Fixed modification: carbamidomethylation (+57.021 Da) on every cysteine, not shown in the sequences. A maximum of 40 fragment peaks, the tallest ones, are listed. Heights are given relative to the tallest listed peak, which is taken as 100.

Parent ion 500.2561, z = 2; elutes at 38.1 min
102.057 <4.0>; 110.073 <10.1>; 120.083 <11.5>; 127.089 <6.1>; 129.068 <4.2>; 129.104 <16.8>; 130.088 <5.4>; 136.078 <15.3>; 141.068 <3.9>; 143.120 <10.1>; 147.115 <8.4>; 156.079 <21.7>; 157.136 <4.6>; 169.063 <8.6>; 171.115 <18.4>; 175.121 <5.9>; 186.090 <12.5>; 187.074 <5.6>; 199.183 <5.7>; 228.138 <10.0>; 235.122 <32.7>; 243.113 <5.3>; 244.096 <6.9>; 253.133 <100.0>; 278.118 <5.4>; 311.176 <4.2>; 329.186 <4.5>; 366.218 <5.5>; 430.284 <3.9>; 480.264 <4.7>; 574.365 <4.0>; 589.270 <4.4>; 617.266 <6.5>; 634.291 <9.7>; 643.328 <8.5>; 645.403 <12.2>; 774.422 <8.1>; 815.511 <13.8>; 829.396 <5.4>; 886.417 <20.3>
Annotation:
156.079  y1
253.133  y2
366.218  y3
480.264  y4
643.328  y5
829.396  y7
886.417  y8
171.115  b2
228.138  b3
634.291  b6
235.122  y2-H2O
617.266  b6-NH3
143.120  a2
169.063  int GE-H2O
187.074  int GE
244.096  int GGE
278.118  int YN
102.057  imm. E
110.073  imm. H
136.078  imm. Y
Leading candidate: IGGEYNIPH, 0.99
PTMs: none
Elemental formula: C45H66N12O14
Bond coverage: 8 of 8
Precursor neutral mass: 998.498 Da
Specificity: one end was not made by the enzyme
Residues whose order the peaks leave open: none

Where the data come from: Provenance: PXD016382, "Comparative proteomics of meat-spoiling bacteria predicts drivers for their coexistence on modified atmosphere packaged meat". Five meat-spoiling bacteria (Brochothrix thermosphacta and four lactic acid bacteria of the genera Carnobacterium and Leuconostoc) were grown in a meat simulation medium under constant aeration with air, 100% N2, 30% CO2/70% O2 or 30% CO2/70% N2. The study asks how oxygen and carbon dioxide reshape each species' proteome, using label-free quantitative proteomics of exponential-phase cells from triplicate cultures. The sample: material: bacterial cells; medium: meat simulation medium; time: exponential growth phase. Protease for the digest: trypsin. How were the spectra acquired? On Q Exactive HF-X, using HCD.